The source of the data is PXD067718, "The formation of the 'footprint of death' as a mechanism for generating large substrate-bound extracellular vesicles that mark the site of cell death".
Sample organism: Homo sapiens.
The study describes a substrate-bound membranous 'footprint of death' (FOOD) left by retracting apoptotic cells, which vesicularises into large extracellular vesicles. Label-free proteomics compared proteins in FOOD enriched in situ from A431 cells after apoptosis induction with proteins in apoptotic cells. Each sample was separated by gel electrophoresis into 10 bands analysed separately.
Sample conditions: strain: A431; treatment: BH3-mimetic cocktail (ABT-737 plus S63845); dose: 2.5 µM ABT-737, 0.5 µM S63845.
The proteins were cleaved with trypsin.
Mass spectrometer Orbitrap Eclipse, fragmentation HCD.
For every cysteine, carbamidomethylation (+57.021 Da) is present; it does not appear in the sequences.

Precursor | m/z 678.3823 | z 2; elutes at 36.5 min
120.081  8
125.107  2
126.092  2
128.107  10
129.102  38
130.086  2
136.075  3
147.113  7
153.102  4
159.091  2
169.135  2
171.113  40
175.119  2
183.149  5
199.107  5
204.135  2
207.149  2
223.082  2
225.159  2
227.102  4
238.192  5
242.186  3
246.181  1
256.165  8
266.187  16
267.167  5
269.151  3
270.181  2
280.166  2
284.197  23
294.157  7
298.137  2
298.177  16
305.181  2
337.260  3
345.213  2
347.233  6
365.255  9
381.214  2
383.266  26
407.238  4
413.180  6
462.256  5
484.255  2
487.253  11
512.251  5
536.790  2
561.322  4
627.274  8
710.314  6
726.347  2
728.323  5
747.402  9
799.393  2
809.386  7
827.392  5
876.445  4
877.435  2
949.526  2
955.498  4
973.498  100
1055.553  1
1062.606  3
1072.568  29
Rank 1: [+42.0106]-LKVPEWVDTVK - 70%; LK[+42.0106]VPEWVDTVK - 15%
The site of the modification is ambiguous.
From protein: Small ribosomal subunit protein eS19 (RPS19, P39019)
Precursor neutral mass: 1354.750 Da
Ions assigned for the leading candidate: 147.113 [y1], 246.181 [y2], 347.233 [y3], 462.256 [y4], 561.322 [y5], 747.402 [y6], 876.445 [y7], 973.498 [y8], 487.253 [y8^2], 1072.568 [y9], 536.790 [y9^2], 284.197 [b2], 383.266 [b3], 305.181 [b5^2], 129.102 [y1-18], 130.086 [y1-17], 266.187 [b2-18], 267.167 [b2-17], 365.255 [b3-18], 128.107 [a1], 199.107 [internal PE-28], 227.102 [internal PE], 413.180 [internal PEW], 512.251 [internal VPEW], 627.274 [internal PEWVD], 728.323 [internal PEWVDT], 159.091 [immonium W]